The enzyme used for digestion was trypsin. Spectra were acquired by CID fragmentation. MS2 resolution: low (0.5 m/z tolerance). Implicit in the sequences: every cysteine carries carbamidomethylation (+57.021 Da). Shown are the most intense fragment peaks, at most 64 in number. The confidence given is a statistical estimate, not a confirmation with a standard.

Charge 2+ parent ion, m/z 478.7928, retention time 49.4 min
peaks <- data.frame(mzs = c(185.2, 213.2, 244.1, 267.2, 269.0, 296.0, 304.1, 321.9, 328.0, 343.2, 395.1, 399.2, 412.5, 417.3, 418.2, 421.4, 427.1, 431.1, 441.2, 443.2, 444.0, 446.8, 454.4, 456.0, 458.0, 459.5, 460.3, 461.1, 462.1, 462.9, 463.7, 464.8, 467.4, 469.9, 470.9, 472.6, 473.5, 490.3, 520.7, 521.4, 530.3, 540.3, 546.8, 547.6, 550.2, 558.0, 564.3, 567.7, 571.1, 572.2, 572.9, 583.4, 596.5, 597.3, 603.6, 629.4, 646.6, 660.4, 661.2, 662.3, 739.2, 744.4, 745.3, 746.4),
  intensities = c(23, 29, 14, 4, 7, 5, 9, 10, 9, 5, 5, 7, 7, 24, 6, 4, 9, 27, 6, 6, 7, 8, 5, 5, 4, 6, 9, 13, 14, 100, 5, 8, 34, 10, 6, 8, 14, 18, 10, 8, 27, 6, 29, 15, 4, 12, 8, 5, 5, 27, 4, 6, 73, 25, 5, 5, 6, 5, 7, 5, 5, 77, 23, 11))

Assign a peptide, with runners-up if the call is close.
LVDVLLER, 98%

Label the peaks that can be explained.
185.2 a2, 213.2 b2, 304.1 y2, 417.3 y3, 418.2 y3 isotope, 427.1 b4, 469.9 precursor-H2O^2, 530.3 y4, 540.3 b5, 629.4 y5, 744.4 y6, 745.3 y6 isotope

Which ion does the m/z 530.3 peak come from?
The ion at m/z 530.3 is y4, corresponding to the last 4 residues (LLER), charge 1+.

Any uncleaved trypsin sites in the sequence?
It has none.

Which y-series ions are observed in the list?
y2, y3, y4, y5 and y6.

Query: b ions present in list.
b2, b4 and b5.